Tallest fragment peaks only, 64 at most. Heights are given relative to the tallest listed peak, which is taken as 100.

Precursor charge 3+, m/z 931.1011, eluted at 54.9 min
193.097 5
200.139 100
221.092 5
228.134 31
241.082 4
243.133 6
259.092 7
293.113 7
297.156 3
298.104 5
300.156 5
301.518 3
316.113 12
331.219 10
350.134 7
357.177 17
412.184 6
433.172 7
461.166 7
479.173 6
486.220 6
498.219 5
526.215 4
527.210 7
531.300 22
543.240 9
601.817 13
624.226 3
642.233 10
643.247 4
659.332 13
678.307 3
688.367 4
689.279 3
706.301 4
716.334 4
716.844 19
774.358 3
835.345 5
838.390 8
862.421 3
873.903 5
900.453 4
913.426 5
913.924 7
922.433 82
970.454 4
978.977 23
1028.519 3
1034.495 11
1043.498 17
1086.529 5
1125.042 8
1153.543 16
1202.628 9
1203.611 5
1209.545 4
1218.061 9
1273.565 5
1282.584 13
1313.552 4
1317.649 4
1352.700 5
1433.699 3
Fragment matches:
ion	m/z
y2 +RR	331.219
y4 +AE	531.300
y10	1202.628
y10²⁺	601.817
y11 +D	1317.649
y11²⁺	659.332
y12²⁺ +D	716.844
y13²⁺ +D	774.358
y15²⁺ +GA	838.390
y16²⁺ +A	873.903
y17²⁺ +P	922.433
y18²⁺ +L	978.977
y19²⁺ +E	1043.498
y20²⁺ +Y	1125.042
y21²⁺ +G	1153.543
y22²⁺ +E	1218.061
y23²⁺ +E	1282.584
b2 +(+57.02)-GI	228.134
b3 +E	357.177
b4 +E	486.220
b5 +G	543.240
b6 +Y	706.301
b7 +E	835.345
y6-NH3	716.334
y8-NH3	900.453
y9-NH3	1086.529
y17-H2O²⁺	913.426
y17-NH3²⁺	913.924
y18-NH3²⁺	970.454
y19-H2O²⁺	1034.495
y22-NH3²⁺	1209.545
y23-H2O²⁺	1273.565
a2	200.139
a6	678.307
int GY-CO	193.097
int GY	221.092
int EE-H2O	241.082
int IE	243.133
int EE	259.092
int YE	293.113
int PAGA	297.156
int EEG-H2O	298.104
int EEG	316.113
int EGY	350.134
int PAGAD	412.184
int PAGADD	527.210
Top hit: (+57.02)-GIEEGYELPAGADDDVWALSDAERR
How sure: 0.75

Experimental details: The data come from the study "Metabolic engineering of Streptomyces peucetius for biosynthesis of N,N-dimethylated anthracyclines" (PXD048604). The sample is from Streptomyces peucetius subsp. caesius. Digestion: trypsin. Mass spectrometer Q Exactive HF, fragmentation HCD.